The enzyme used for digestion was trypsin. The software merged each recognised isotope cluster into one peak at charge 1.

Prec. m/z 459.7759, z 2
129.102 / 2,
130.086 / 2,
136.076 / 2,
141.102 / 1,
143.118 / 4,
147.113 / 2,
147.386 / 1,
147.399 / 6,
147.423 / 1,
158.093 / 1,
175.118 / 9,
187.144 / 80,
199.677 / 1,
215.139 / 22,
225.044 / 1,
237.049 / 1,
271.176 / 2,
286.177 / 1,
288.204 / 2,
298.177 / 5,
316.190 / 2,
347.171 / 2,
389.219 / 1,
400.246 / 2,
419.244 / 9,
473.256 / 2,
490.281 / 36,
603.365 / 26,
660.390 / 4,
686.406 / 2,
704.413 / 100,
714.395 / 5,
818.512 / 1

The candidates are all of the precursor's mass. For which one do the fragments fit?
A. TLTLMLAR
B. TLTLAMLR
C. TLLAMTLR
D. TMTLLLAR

B fits best. Compare the matched b and y ions: 6 for A, 8 for B, 4 for C and 1 for D.

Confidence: very strong
Fragment matches: y6 = 704.413, a2 = 187.144, y4 = 490.281, y5 = 603.365, b2 = 215.139, y1 = 175.118, y3 = 419.244, b3-18 = 298.177, b3 = 316.190, y2-17 = 271.176, y7-18^2 = 400.246, y4-17 = 473.256, y6-18 = 686.406, y2 = 288.204, TLA internal = 286.177, y1-17 = 158.093